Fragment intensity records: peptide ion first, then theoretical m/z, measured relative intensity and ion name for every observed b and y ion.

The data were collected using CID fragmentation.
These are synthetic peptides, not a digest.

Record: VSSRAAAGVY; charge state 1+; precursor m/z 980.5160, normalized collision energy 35
(430.241,0.326) b4,
(501.278,0.087) b5,
(572.315,0.109) b6,
(643.352,0.130) b7,
(700.374,0.413) b8,
(707.383,0.109) y7,
(794.416,0.217) y8,
(799.442,1.000) b9,
(881.448,0.065) y9

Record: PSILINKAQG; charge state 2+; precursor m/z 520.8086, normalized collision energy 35
(185.092,0.080) b2,
(204.098,0.040) y2,
(275.135,0.030) y3,
(298.176,0.190) b3,
(372.224,0.020) y7(2+),
(383.745,0.140) b7(2+),
(403.230,0.100) y4,
(411.260,1.000) b4,
(419.263,0.070) b8(2+),
(428.766,0.060) y8(2+),
(472.282,0.070) y9(2+),
(483.293,0.420) b9(2+),
(524.344,0.040) b5,
(630.357,0.500) y6,
(638.387,0.090) b6,
(743.441,0.430) y7,
(766.482,0.070) b7,
(837.519,0.210) b8,
(856.525,0.160) y8,
(943.557,0.080) y9

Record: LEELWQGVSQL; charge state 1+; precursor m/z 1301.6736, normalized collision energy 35
(372.177,0.020) b3,
(485.261,0.040) b4,
(503.282,0.020) y5,
(631.341,0.290) y6,
(671.340,0.080) b5,
(799.398,0.390) b6,
(817.420,0.240) y7,
(856.420,0.150) b7,
(930.504,0.060) y8,
(955.488,1.000) b8,
(1042.520,0.260) b9,
(1059.547,0.100) y9,
(1170.579,0.590) b10,
(1188.589,0.030) y10

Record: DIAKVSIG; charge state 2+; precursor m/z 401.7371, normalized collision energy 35
(189.123,0.010) y2,
(229.118,0.330) b2,
(300.155,0.030) b3,
(364.221,0.070) b7(2+),
(375.224,0.020) y4,
(428.250,0.010) b4,
(503.319,0.060) y5,
(574.356,1.000) y6,
(614.351,0.040) b6,
(727.435,0.030) b7

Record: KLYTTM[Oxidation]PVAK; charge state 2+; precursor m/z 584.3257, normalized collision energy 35
(218.150,0.081) y2,
(242.186,0.135) b2,
(405.250,0.108) b3,
(414.271,0.162) y4,
(506.297,0.054) b4,
(511.273,0.081) b9(2+),
(520.278,0.027) y9(2+),
(561.307,0.108) y5,
(662.354,0.135) y6,
(754.380,0.135) b6,
(763.402,0.378) y7,
(926.465,1.000) y8,
(950.502,0.108) b8,
(1021.539,0.892) b9,
(1039.549,0.729) y9

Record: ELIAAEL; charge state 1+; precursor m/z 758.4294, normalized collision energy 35
(243.134,0.040) b2,
(261.145,0.020) y2,
(356.218,0.040) b3,
(403.219,0.090) y4,
(427.255,0.100) b4,
(498.292,0.410) b5,
(516.303,0.130) y5,
(627.335,1.000) b6,
(629.387,0.020) y6